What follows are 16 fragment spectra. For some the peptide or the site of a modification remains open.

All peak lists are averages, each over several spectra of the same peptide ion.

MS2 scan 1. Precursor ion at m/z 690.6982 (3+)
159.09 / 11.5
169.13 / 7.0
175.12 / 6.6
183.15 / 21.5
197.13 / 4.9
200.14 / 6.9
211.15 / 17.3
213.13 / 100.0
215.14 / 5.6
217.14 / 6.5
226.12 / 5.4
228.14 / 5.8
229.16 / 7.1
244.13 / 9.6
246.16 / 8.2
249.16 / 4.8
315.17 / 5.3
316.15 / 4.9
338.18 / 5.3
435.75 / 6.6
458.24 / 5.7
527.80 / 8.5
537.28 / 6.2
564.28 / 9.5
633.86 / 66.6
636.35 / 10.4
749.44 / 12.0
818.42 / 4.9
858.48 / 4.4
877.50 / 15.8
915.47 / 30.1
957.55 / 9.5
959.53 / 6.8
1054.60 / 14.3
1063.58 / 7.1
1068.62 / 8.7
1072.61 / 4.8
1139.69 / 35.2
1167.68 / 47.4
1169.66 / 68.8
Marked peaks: imm. W at 159.09; y1 at 175.12; a2 at 217.14; y2 at 246.16; y8^2+ at 458.24; y7 at 818.42; y8 at 915.47
What it could be: {"LMSAVLNQQGLPSAWLDAR": "60%", "none of these": "40%"}

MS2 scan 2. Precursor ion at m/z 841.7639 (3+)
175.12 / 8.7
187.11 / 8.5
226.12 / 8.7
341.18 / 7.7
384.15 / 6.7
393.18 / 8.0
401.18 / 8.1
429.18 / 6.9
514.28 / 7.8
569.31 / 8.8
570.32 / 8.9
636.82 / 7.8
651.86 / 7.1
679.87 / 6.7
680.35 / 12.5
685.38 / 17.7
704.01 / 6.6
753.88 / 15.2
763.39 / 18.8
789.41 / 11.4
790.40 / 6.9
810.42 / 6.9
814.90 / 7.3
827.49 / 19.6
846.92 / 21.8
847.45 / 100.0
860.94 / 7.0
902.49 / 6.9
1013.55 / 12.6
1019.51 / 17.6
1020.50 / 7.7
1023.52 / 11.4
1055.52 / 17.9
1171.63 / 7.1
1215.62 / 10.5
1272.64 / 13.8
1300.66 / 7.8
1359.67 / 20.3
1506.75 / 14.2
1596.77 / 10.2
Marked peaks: y1 at 175.12; y11^2+ at 636.82; y12^2+ at 680.35; y6 at 789.41; y6 13C at 790.40; y14^2+ at 810.42; y15^2+ at 860.94; y7 at 902.49; y10 at 1215.62; y11 at 1272.64; y12 at 1359.67
What it could be: {"ANKRSVM(ox)TLFSGPTDIYSHQVR": "90%"}
Formula: C109H175N33O34S

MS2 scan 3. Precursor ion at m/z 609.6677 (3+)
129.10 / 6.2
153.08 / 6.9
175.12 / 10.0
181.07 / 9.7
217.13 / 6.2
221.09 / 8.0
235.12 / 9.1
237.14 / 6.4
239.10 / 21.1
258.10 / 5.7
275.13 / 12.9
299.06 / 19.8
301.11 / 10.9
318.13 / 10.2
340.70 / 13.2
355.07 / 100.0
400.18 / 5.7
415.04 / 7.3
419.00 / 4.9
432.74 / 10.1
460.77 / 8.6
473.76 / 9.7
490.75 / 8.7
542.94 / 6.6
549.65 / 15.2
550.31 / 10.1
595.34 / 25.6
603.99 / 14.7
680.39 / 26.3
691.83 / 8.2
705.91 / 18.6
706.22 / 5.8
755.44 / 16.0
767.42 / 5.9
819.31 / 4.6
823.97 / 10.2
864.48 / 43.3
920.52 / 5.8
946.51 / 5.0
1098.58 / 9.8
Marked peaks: a1 at 153.08; y1 at 175.12; b1 at 181.07; internal PH at 235.12; internal HV at 237.14; b2 at 318.13; y6^2+ at 340.70; y8^2+ at 432.74; b8-17^2+ at 473.76; y15^3+ at 549.65; parent-17^3+ at 603.99; y6 at 680.39; y13^2+ at 705.91; y14^2+ at 755.44; y7 at 767.42; y15^2+ at 823.97; y8 at 864.48; b8-17 at 946.51; y10 at 1098.58
What it could be: {"(carb)-HHVLKAPHPSPLSAHR": "99%"}
Formula: C81H127N29O20

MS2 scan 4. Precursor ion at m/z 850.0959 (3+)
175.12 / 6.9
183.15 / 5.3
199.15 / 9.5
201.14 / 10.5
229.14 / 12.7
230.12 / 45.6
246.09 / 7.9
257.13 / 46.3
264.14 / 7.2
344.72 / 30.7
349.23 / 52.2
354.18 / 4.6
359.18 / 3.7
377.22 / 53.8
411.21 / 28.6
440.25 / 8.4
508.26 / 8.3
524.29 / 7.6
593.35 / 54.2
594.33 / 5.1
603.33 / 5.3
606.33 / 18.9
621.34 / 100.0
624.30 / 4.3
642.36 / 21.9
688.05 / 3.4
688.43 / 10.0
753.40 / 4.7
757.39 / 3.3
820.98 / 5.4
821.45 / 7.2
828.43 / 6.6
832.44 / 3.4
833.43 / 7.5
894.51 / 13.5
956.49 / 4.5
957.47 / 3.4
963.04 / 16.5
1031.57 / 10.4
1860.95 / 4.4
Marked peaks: y1 at 175.12; b2 at 199.15; y5 at 642.36; y6 at 757.39; y7 at 828.43; y8 at 956.49
What it could be: {"VVIPFHHDIWSNFQADPQEIR": "90%"}
Formula: C118H170N32O32

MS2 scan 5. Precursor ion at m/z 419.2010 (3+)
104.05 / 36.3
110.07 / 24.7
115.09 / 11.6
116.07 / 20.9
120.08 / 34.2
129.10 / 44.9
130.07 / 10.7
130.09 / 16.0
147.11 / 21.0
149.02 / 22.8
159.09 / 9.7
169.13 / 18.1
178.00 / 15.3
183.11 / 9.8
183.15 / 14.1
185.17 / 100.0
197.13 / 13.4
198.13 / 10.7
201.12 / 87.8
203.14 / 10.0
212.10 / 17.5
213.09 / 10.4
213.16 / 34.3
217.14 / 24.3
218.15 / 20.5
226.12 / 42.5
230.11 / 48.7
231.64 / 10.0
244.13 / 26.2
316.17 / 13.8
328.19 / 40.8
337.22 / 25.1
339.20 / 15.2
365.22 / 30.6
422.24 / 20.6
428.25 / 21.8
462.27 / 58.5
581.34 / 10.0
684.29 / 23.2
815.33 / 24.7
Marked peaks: imm. M at 104.05; imm. F at 120.08; y1-18 at 129.10; y1-17 at 130.09; y1 at 147.11; y3^2+ at 183.11; a2 at 185.17; y2-17 at 201.12; b2 at 213.16; y2 at 218.15; y4^2+ at 231.64; internal PFA at 316.17; b3 at 328.19; y3 at 365.22; y4 at 462.27; y5 at 684.29; y6 at 815.33
What it could be: {"VIDLMC(cys)PFAK": "99%"}
Formula: C55H90N12O15S3

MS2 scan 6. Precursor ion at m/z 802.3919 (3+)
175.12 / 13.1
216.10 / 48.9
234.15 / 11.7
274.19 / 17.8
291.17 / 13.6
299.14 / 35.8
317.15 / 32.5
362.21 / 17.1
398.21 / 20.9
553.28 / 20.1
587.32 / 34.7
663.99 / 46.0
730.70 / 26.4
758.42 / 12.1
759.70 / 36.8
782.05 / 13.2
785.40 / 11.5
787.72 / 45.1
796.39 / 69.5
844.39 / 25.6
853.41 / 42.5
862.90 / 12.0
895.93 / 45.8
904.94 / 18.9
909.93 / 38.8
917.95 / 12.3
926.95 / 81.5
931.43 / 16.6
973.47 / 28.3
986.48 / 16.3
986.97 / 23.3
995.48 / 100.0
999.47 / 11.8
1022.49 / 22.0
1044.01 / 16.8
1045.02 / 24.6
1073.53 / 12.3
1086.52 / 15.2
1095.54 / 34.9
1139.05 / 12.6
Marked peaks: b2 at 216.10; b3-18 at 299.14; b3 at 317.15; b4-18 at 398.21; b5 at 553.28; y21^3+ at 730.70; parent-18^3+ at 796.39; y17-18^2+ at 844.39; y17^2+ at 853.41; y18-18^2+ at 917.95; y18^2+ at 926.95; y19-18^2+ at 986.48; y19-17^2+ at 986.97; y19^2+ at 995.48; b9 at 999.47; y20^2+ at 1045.02; y21-18^2+ at 1086.52; y21^2+ at 1095.54
What it could be: {"SQTVHFQGNPVTVANSIPQAGSK with a potassium ion in place of a proton (+37.956 Da); the site is not settled": "90%"}

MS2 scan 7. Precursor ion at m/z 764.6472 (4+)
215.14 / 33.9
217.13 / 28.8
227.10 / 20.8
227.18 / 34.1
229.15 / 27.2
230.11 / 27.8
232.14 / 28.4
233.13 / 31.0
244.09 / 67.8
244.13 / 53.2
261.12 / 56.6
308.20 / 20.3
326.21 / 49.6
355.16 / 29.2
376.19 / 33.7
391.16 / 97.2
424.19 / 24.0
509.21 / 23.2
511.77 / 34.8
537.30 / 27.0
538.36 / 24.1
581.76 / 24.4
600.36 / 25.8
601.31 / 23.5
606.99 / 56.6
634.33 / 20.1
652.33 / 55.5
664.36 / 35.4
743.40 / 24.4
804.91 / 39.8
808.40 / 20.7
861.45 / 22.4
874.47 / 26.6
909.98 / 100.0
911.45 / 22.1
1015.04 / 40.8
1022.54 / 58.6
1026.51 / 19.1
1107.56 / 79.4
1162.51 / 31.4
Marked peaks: b2 at 227.18; y2 at 232.14; internal PLP at 308.20; y7-17^2+ at 391.16; y17^3+ at 606.99; y15^2+ at 804.91; y16^2+ at 861.45; y17^2+ at 909.98; y19^2+ at 1015.04; y10 at 1107.56
What it could be: {"LLAPEQ(deam)WGMPLPLAQSSKPVINAEHDGR": "90%"}
Formula: C136H215N37O41S

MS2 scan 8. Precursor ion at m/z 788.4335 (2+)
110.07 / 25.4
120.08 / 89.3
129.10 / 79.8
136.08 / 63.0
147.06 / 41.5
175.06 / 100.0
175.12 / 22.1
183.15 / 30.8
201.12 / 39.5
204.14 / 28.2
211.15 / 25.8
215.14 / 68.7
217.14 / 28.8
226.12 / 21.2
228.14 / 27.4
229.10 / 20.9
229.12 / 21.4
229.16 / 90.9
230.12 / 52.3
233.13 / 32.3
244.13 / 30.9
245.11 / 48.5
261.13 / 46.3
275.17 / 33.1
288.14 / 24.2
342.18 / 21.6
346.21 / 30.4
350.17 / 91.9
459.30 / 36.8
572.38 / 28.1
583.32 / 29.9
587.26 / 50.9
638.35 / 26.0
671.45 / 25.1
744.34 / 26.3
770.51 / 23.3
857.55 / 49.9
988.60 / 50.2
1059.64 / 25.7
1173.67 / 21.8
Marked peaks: y1-18 at 129.10; y2 at 204.14; y3 at 275.17; internal LNN at 342.18; y4 at 346.21; y5 at 459.30; y6 at 572.38; y7 at 671.45; y8 at 770.51; y9 at 857.55; y10 at 988.60; y11 at 1059.64; y12 at 1173.67
What it could be: {"(me2)-M(ox)LNNAMSVVILAAGK": "99%"}
Formula: C68H122N18O20S2

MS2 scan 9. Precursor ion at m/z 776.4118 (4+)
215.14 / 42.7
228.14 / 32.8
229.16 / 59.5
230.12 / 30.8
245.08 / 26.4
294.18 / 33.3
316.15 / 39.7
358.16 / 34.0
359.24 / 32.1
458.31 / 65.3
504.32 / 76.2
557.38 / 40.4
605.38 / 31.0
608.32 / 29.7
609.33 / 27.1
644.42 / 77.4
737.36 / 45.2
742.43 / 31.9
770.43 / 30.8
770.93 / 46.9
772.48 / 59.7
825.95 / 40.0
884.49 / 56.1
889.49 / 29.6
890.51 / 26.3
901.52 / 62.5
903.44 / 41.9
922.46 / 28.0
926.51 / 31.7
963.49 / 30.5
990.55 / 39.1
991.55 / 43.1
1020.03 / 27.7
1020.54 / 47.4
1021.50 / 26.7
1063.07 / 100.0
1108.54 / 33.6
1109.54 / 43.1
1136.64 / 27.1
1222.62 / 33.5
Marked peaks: y3 at 359.24; y4 at 458.31; y5 at 557.38; y6 at 644.42; y7 at 772.48; y8-17 at 884.49; y8 at 901.52; b9 at 903.44; b19^2+ at 963.49; b20^2+ at 1020.03; b20^2+ 13C at 1020.54
What it could be: {"MNNKGSGLTPAQALDKLDALYEQSVVALR": "90%"}
Formula: C134H224N38O44S

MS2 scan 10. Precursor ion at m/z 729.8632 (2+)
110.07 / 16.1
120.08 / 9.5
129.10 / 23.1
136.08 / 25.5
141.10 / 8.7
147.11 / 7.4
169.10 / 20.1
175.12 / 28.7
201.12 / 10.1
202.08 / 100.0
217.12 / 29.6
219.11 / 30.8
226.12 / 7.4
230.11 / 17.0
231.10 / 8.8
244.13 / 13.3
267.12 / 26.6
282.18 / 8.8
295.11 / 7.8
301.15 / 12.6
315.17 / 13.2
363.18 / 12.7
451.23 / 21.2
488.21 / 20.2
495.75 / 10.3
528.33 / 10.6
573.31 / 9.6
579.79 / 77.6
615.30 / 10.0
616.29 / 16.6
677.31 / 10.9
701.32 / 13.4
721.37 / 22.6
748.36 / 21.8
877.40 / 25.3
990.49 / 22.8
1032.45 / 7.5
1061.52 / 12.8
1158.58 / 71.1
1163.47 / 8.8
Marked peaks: internal PA-28 at 141.10; internal PA at 169.10; y1 at 175.12; b2 at 202.08; internal PQ at 226.12; internal PAL at 282.18; b3 at 301.15; b5-18 at 451.23; y8^2+ at 495.75; y4 at 528.33; y10^2+ at 579.79; y6 at 748.36; y7 at 877.40; y8 at 990.49; y9 at 1061.52; y10 at 1158.58
What it could be: {"SNVPALEAC(mmts)PQKR": "99%"}
Formula: C60H103N19O19S2

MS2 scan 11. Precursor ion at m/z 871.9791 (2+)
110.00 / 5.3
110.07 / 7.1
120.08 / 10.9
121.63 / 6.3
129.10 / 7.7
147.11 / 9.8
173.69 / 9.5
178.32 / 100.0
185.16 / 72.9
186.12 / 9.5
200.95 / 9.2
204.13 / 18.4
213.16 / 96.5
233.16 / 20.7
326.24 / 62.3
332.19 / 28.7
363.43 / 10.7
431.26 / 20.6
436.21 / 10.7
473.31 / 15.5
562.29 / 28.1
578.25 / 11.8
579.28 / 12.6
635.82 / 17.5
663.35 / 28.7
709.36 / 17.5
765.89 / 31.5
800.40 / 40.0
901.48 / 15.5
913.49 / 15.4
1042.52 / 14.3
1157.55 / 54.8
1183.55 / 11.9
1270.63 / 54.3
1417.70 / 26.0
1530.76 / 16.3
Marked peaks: imm. H at 110.07; imm. F at 120.08; y1-18 at 129.10; y1 at 147.11; a2 at 185.16; y2-18 at 186.12; y2 at 204.13; b2 at 213.16; b3 at 326.24; y4 at 332.19; y5 at 431.26; b4 at 473.31; y6 at 562.29; y11^2+ at 579.28; y12^2+ at 635.82; y7 at 663.35; y14^2+ at 765.89; y8 at 800.40; y9 at 913.49; y10 at 1042.52; y11 at 1157.55; y12 at 1270.63; y13 at 1417.70; y14 at 1530.76
What it could be: {"VILFIDELHTMVGAGK": "99%"}
Formula: C80H131N19O22S

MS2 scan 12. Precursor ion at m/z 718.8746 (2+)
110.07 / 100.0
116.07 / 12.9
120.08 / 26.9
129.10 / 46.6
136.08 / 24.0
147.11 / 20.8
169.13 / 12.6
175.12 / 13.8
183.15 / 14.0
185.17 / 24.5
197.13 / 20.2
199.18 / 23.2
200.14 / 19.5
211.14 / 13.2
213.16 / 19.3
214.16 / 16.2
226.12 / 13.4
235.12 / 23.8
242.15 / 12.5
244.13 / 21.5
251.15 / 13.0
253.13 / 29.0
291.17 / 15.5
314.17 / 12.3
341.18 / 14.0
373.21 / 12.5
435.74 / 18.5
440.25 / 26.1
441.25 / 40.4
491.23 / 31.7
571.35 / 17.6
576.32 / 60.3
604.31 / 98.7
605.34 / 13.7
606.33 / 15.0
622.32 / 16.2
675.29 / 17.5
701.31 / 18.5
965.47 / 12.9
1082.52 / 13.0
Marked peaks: imm. F at 120.08; y1-18 at 129.10; imm. Y at 136.08; y1 at 147.11; a2 at 214.16; b2 at 242.15; y5 at 606.33; y9 at 1082.52
What it could be: {"QLIFEEAPQAYK": "90%"}
Formula: C67H101N15O20

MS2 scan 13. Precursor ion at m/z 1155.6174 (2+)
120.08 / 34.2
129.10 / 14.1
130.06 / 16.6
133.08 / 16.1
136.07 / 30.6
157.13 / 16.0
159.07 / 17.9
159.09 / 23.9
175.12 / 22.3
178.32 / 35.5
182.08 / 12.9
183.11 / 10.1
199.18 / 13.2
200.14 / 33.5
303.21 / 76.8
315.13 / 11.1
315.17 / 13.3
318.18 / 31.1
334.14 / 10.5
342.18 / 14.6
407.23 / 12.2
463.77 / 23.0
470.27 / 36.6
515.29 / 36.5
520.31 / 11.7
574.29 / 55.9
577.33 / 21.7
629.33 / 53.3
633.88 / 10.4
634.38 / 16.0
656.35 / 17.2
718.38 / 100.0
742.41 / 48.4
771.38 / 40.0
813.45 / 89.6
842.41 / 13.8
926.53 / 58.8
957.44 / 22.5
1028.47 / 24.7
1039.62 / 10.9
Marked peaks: imm. W at 159.09; y1 at 175.12; y2 at 303.21; internal PML at 342.18; b4 at 470.27; y4 at 515.29; y10^2+ at 577.33; y5 at 629.33; y11^2+ at 633.88; y11^2+ 13C at 634.38; y6 at 742.41; y7 at 813.45; y8 at 926.53; y9 at 1039.62
What it could be: {"KPMLW(ox)DADALNLLAINPDKR": "50%", "KPM(ox)LWDADALNLLAINPDKR": "45%"}
The peaks do not settle the modification site.

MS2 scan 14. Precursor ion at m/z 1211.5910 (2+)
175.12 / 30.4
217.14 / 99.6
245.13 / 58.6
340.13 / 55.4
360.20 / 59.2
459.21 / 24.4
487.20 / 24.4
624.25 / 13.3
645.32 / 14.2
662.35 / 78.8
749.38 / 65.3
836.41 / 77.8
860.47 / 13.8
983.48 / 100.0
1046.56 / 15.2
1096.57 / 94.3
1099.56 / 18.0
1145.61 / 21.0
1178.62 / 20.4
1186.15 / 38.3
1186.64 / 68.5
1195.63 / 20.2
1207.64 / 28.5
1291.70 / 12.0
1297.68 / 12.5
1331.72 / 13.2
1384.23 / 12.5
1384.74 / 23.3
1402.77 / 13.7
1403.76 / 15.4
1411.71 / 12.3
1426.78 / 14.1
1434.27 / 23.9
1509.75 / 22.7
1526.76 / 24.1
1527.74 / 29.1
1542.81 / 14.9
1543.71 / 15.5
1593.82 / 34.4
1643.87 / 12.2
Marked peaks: y1 at 175.12; y5-17 at 645.32; y5 at 662.35; y6 at 749.38; y7 at 836.41; y8 at 983.48; y9 at 1096.57; y10 at 1195.63; y12 at 1411.71
What it could be: {"PPM(ox)AVGVDIDDTVLFSSPGFWR": "90%"}
Formula: C111H164N26O33S

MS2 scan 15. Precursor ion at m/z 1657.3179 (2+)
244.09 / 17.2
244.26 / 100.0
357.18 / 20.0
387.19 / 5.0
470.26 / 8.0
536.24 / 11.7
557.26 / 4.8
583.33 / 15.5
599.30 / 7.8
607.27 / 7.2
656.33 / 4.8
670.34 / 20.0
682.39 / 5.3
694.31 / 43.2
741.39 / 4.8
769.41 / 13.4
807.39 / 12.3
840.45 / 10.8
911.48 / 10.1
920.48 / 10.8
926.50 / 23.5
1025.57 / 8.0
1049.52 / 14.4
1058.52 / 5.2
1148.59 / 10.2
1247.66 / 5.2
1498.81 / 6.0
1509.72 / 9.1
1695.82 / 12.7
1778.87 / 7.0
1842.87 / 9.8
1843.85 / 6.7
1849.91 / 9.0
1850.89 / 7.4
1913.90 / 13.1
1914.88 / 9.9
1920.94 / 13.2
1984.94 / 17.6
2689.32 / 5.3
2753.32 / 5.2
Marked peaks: internal DQI at 357.18; y3-18 at 387.19; internal DQII at 470.26; y4 at 536.24; y5 at 607.27; y6 at 694.31; y7 at 807.39; y8 at 920.48; y9 at 1049.52; y10 at 1148.59; y11 at 1247.66; y13 at 1509.72; y15 at 1695.82; y16-64 at 1778.87; y16 at 1842.87; y16 13C at 1843.85; y17-64 at 1849.91; y17-64 13C at 1850.89; y17 at 1913.90; y17 13C at 1914.88; y18-64 at 1920.94; y18 at 1984.94; y25-64 at 2689.32; y25 at 2753.32
What it could be: {"MSITKDQIIEAVAAM(ox)SVM(ox)DVVELISAMEEK": "90%"}
Formula: C140H241N33O50S4

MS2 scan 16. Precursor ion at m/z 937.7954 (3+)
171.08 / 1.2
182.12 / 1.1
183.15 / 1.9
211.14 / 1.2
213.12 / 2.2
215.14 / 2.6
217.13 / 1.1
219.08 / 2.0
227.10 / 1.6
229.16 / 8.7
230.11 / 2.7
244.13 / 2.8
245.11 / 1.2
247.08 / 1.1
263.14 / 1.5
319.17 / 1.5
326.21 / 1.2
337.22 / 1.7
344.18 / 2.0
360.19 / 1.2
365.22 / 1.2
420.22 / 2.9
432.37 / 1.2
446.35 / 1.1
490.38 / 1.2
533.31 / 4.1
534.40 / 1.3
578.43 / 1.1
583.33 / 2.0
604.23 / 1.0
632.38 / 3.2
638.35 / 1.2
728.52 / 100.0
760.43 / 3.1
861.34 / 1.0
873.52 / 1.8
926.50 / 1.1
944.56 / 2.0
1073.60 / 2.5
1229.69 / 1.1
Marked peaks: y3 at 319.17; y4 at 420.22; y5 at 533.31; y6 at 632.38; y7 at 760.43; y8 at 873.52; y9 at 944.56; y10 at 1073.60; y12 at 1229.69
What it could be: {"M(ox)EDLQEFESLVSSAGVEALQVITGSR": "90%"}
Formula: C119H195N31O45S

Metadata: In terms of species, the sample is from Escherichia coli. Fragmentation = HCD.